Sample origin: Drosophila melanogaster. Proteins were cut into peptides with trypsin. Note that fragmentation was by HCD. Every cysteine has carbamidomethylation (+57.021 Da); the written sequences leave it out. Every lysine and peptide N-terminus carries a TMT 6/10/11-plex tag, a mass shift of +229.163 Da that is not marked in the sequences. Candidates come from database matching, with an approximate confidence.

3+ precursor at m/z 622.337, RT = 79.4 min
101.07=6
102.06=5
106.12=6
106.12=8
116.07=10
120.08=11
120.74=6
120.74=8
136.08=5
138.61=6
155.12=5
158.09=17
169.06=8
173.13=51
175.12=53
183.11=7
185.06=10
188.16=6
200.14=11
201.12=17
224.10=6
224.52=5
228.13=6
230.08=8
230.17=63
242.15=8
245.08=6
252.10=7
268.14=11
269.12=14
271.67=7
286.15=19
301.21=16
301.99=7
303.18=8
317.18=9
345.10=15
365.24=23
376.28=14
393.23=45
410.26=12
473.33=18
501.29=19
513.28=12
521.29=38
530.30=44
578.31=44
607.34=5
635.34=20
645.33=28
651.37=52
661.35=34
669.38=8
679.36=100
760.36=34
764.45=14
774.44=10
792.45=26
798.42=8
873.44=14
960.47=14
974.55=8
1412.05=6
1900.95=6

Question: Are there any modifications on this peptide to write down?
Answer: The answer is no.

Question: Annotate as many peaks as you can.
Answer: y1 +R (175.12), y2 +Q (303.18), y4 +NL (530.30), y5 +D (645.33), y6 +D (760.36), y7 +I (873.44), y8 +S (960.47), b1 +Y (393.23), b2 +Q (521.29), b3 +G (578.31), b4 +T (679.36), b5 +I (792.45), y1-NH3 (158.09), y2-NH3 (286.15), y4-NH3 (513.28), b4-H2O (661.35), b5-H2O (774.44), b7-H2O (974.55), a1 (365.24), a4 (651.37), a5 (764.45), internal LS-CO (173.13), internal LS-H2O (183.11), internal NL-CO (200.14), internal LS (201.12), internal NL (228.13), internal DN (230.08), internal LQ (242.15), internal DDN (345.10), imm. Q (101.07), imm. Y (136.08), tag ion (230.17)

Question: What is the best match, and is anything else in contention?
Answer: YQGTILSIDDNLQR
ID confidence: confident

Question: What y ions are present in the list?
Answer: y1, y2, y4, y5, y6, y7 and y8.

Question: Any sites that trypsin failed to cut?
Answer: None present.

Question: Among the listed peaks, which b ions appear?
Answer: b1, b2, b3, b4 and b5.

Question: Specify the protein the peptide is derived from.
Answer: Desmoglein-1 (DSG1, Q02413, Homo sapiens), residues 460 to 473.